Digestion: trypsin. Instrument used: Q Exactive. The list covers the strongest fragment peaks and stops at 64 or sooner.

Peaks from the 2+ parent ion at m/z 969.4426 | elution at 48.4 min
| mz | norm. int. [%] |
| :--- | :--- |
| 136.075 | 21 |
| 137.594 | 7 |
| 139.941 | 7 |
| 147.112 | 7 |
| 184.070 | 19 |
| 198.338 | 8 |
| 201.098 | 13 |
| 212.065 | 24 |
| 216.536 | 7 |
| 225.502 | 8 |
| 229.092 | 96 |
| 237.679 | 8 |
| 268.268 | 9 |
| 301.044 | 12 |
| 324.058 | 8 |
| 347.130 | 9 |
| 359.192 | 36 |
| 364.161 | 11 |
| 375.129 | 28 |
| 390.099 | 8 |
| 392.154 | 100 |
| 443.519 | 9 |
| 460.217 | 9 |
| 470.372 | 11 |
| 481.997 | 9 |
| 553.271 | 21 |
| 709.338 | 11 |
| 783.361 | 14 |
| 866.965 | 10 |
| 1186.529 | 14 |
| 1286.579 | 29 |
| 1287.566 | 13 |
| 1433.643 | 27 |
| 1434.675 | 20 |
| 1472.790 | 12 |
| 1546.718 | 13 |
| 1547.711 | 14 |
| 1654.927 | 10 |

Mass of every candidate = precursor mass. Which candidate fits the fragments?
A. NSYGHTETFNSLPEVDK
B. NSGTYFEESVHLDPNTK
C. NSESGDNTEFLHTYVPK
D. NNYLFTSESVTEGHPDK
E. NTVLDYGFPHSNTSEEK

D. How many b and y ions does each candidate match? 1 for A, 1 for B, 1 for C, 9 for D and 1 for E.

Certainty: 0.99
Fragment ions:
y1 147.112
y3 359.192
y5 553.271
y7 783.361
y12 1286.579
y13 1433.643
y14 1546.718
b2 229.092
b3 392.154
b2-NH3 212.065
b3-NH3 375.129
a2 201.098
a3 364.161
imm Y 136.075
y14 M+1 1547.711